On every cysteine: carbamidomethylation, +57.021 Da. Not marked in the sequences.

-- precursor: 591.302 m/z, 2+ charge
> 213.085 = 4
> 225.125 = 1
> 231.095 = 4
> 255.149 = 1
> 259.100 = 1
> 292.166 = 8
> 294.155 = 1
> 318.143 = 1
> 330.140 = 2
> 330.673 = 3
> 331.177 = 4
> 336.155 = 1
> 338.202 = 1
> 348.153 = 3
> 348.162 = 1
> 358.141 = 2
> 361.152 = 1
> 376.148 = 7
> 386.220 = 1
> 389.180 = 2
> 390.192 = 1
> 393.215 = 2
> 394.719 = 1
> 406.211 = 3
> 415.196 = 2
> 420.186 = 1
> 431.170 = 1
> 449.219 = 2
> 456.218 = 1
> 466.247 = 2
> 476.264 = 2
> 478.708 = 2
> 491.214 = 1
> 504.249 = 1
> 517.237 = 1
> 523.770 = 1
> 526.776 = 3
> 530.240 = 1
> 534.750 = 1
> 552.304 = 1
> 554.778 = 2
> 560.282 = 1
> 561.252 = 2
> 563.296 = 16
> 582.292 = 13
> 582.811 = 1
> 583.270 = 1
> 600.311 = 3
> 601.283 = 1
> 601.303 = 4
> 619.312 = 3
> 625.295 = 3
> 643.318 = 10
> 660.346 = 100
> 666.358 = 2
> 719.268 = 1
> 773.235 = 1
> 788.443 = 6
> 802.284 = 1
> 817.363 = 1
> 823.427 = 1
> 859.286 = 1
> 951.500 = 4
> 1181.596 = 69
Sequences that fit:
#1 ETYKPPYGAR (confidence 99%)
Molecular formula: C54H80N14O16
Calculated mass: 1180.5877 Da
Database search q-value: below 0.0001
Organism: Caulobacter vibrioides
Neutral mass: 1180.589 Da
Order taken from the database: Y7-A9
Peak assignments: 660.346 (y6) | 1181.596 (p) | 563.296 (y5) | 582.292 (p-H2O(2+)) | 643.318 (y6-NH3) | 292.166 (int. YK) | 376.148 (b3-H2O) | 788.443 (y7) | 951.500 (y8) | 231.095 (b2) | 601.303 (b5-H2O) | 213.085 (b2-H2O) | 526.776 (y9(2+)) | 619.312 (b5) | 330.673 (y6(2+)) | 415.196 (int. PPYG) | 449.219 (y4-NH3) | 389.180 (int. PYGA) | 466.247 (y4) | 476.264 (y8(2+)) | 393.215 (int. TYK) | 504.249 (b9(2+)) | 318.143 (int. PYG) | 394.719 (y7(2+))

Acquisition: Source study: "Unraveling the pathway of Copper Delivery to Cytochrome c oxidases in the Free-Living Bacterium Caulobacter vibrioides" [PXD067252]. The sample was sourced from Caulobacter vibrioides NA1000. The study examines how Caulobacter vibrioides delivers copper to its aa3-type and cbb3-type cytochrome c oxidases, including the roles of the FixI ATPase, the PccA chaperone, CtaG and the outer membrane receptor TccA. Label-free proteomics compared whole-cell proteomes of wild type and Cu-trafficking or oxidase mutants, and of cells grown aerobically or microaerobically in PYE medium. Recorded for this sample: strain: NA1000; material: whole cells. Protease for the digest: trypsin. Tandem mass spectra were obtained on timsTOF Pro.